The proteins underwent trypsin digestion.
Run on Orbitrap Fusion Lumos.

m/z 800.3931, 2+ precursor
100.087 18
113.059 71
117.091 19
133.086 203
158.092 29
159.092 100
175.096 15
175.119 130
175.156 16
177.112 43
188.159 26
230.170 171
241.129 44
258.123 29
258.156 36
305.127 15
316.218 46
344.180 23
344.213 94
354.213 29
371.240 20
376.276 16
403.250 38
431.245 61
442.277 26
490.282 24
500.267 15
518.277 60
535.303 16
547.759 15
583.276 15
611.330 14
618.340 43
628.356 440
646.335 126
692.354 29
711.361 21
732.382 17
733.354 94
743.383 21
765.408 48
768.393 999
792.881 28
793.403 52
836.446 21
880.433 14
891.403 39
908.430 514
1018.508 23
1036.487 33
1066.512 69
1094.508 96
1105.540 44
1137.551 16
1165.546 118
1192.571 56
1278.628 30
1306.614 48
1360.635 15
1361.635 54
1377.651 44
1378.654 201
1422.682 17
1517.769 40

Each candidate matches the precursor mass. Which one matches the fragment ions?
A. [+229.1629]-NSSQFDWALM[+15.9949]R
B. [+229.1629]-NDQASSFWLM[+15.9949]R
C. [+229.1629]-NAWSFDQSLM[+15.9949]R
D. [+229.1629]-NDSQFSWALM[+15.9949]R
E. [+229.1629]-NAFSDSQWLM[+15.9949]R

Result: A, [+229.1629]-NSSQFDWALM[+15.9949]R. b and y ions with a match: 11 for A, 5 for B, 4 for C, 7 for D and 4 for E.

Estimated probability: 99%
Explained peaks: 158.092 = y1-17, 159.092 = immonium W, 175.119 = y1, 230.170 = whole tag, 258.156 = y2-64, 305.127 = y2-17, 316.218 = a1, 344.213 = b1, 371.240 = y3-64, 403.250 = a2, 431.245 = b2, 442.277 = y4-64, 490.282 = a3, 500.267 = b3-18, 518.277 = b3, 618.340 = a4, 628.356 = y5-64, 646.335 = b4, 692.354 = y5, 743.383 = y6-64, 765.408 = a5, 768.393 = prec-64^2+, 793.403 = b5, 880.433 = a6, 891.403 = b6-17, 908.430 = b6, 1018.508 = y8-64, 1066.512 = a7, 1094.508 = b7, 1105.540 = y9-64, 1137.551 = a8, 1165.546 = b8, 1192.571 = y10-64, 1278.628 = b9